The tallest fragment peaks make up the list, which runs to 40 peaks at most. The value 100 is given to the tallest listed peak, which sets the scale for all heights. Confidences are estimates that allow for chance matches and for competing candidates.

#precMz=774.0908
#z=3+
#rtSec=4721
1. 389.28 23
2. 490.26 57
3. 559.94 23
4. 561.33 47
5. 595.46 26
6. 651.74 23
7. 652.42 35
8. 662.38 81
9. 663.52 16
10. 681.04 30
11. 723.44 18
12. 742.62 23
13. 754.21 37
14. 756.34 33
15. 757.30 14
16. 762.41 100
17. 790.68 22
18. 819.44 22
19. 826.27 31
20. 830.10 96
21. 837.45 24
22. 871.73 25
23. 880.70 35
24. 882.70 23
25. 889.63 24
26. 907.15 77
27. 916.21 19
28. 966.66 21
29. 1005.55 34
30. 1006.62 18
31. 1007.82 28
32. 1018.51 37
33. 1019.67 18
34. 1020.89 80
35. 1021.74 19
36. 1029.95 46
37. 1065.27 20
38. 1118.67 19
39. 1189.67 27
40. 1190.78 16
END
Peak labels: 389.28 (y3), 490.26 (y4), 561.33 (y5), 662.38 (y6), 889.63 (y8), 1018.51 (y9), 742.62 (y14++), 1029.95 (y19++), 723.44 (b6), 837.45 (b7), 1118.67 (b10), 559.94 (b10++), 1189.67 (b11), 595.46 (b11++), 651.74 (b12++), 830.10 (b15++), 880.70 (b16++), 916.21 (b17++), 966.66 (b18++), 790.68 (y15-H2O++), 882.70 (y17-H2O++), 819.44 (b7-H2O), 871.73 (b16-H2O++), 907.15 (b17-H2O++), 663.52 (y6 13C), 1019.67 (y9 13C), 1190.78 (b11 13C)
Rank 1: YVFEIANPIAAIENLTATTLR (very strong)
Molecular formula: C106H170N26O32
Calculated monoisotopic mass: 2319.2474 Da
Precursor mass error: +1.3 ppm
Bonds covered: 11 of 20
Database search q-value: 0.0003
Neutral mass: 2319.251 Da

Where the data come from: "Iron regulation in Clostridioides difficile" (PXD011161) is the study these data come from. The sample is from Clostridioides difficile 050-P50-2011. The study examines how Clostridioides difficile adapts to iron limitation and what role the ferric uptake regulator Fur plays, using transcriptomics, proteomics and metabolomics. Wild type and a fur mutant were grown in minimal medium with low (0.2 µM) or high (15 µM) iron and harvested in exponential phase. The sample: material: cells (cytoplasmic proteome); genotype: wild type; treatment: high iron; dose: 15 µM iron; time: exponential growth phase; medium: Clostridium difficile minimal medium (CDMM). Proteolysis was carried out with trypsin. The measurements used LTQ Orbitrap Elite as the mass spectrometer and CID for fragmentation. Fragment tolerance: 0.5 m/z.